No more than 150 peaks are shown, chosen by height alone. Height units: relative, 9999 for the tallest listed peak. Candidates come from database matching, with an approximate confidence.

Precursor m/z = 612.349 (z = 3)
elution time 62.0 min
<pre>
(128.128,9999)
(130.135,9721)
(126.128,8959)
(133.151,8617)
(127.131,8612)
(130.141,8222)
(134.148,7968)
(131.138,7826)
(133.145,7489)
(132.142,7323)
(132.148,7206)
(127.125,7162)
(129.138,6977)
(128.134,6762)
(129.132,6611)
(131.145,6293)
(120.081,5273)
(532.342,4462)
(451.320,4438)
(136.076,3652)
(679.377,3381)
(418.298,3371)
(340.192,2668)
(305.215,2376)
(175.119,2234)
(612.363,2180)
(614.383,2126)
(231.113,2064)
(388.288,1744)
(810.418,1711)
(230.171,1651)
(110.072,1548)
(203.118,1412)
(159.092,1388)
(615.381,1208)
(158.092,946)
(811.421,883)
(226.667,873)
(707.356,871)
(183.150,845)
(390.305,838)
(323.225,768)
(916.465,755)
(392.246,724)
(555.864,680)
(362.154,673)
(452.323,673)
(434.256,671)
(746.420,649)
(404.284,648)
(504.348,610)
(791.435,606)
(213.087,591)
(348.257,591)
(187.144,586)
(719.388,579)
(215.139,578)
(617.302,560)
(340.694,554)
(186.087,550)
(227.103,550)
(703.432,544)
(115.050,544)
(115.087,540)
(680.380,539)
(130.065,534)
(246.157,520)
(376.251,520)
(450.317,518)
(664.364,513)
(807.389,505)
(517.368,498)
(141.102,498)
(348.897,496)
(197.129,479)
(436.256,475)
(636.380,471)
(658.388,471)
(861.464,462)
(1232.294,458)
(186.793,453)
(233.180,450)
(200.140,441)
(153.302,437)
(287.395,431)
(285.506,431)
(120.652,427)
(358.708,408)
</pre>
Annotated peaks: 451.320 y1+ +K[+304.2071]; 614.383 y2+ +Y; 418.298 b1+ +[+304.2071]-I; 532.342 b2+ +N; 679.377 b3+ +M[+15.9949]; 810.418 b4+ +M; 615.381 b3-CH4SO+; 746.420 b4-CH4SO+; 390.305 a1+; 504.348 a2+; 136.076 immonium Y; 305.215 tag ion; 126.128 tag reporter; 127.125 tag reporter; 127.131 tag reporter; 128.128 tag reporter; 128.134 tag reporter; 129.132 tag reporter; 129.138 tag reporter; 130.135 tag reporter; 130.141 tag reporter; 131.138 tag reporter; 131.145 tag reporter; 132.142 tag reporter; 132.148 tag reporter; 133.145 tag reporter; 133.151 tag reporter; 134.148 tag reporter; 452.323 y1+ iso1; 680.380 b3+ iso1; 811.421 b4+ iso1
Candidate peptides: {"[+304.2071]-INM[+15.9949]MLANLYK[+304.2071]": 0.99}
Modified residues: a TMTpro tag on the N-terminus, oxidation on M3 and a TMTpro tag on K10 | Calculated monoisotopic mass: 1834.0342 Da | Matched intensity: 76% | Cleavages seen: 6 of 9 | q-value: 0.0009 | From protein: Anaphase-promoting complex subunit 7 (ANAPC7, Q9UJX3) | Protein's organism: Homo sapiens | Observed mass: 1834.025 Da

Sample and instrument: Origin (species): Homo sapiens. Experimental condition: strain: LNCaP; material: nuclear lysate. Proteins were subjected to digestion with trypsin. Instrument: Orbitrap Exploris 480 (fragmentation by HCD).